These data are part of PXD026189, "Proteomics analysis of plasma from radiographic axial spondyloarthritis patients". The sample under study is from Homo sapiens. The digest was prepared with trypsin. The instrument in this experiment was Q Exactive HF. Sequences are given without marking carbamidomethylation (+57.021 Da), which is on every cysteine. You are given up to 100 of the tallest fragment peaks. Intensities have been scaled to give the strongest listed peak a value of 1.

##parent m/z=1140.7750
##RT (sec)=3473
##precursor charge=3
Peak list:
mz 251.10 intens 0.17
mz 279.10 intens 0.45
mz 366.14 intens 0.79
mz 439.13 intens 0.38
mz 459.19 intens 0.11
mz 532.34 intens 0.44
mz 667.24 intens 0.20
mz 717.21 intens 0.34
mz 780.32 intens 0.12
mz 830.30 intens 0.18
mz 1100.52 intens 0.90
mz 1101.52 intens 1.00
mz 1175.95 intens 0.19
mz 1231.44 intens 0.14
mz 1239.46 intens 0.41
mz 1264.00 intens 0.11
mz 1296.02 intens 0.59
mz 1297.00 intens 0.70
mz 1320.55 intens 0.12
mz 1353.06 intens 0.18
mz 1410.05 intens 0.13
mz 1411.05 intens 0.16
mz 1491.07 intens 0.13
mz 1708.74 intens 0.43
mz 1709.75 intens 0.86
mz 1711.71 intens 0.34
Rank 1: YDYCDILECEEECM(ox)HCSGENYDGKISK [weak]
Fragment ions: 532.34 [y5], 1239.46 [y20^2], 1296.02 [y21^2], 1410.05 [y23^2], 279.10 [b2], 717.21 [b5], 830.30 [b6], 1264.00 [y21-CH4SO^2], 251.10 [a2], 439.13 [internal-DYC]